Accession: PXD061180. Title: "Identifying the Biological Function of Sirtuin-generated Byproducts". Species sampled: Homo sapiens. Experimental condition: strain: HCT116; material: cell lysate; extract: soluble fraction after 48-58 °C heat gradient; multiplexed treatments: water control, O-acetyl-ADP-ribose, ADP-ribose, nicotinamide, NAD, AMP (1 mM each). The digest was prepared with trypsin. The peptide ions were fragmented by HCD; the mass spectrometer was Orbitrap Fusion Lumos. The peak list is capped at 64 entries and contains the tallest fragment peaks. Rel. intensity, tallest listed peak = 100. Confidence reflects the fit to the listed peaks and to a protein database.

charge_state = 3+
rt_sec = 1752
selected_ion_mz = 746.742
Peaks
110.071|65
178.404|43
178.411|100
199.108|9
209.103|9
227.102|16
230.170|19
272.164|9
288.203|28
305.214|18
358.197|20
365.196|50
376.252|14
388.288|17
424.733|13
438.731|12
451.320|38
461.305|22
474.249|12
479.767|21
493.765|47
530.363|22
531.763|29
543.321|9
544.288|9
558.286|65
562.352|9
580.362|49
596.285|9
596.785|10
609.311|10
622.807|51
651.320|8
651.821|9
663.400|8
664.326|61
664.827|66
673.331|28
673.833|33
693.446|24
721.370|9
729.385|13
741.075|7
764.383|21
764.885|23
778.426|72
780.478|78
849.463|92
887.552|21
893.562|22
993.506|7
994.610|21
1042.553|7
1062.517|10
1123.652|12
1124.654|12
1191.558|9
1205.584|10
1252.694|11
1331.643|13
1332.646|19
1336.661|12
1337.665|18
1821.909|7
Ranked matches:
1. [+304.2071]-ASSLDAHEETISIEK[+304.2071] (99%)
Modifications: a TMTpro tag on the N-terminus and a TMTpro tag on K15
Formula: C84[13C]14H162N20[15N]4O34
Calculated mass: 2237.2036 Da
Bond coverage: 12 of 14
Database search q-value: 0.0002
Protein: Serine/threonine-protein phosphatase 4 regulatory subunit 1 (PPP4R1, Q8TF05)
Location: 536-550
Species: Homo sapiens
Precursor neutral mass: 2237.204 Da
Identified fragments: 451.320: y1, 580.362: y2, 693.446: y3, 780.478: y4, 893.562: y5, 994.610: y6, 1123.652: y7, 1252.694: y8, 376.252: b1, 663.400: b4, 778.426: b5, 849.463: b6, 493.765: b7++, 558.286: b8++, 622.807: b9++, 673.331: b10++, 562.352: y2-H2O, 664.326: b10-H2O++, 764.383: b12-H2O++, 209.103: internal AH, 110.071: H immonium, 305.214: whole tag, 664.827: b10-H2O++ iso1, 673.833: b10++ iso1, 764.885: b12-H2O++ iso1, 1124.654: y7 iso1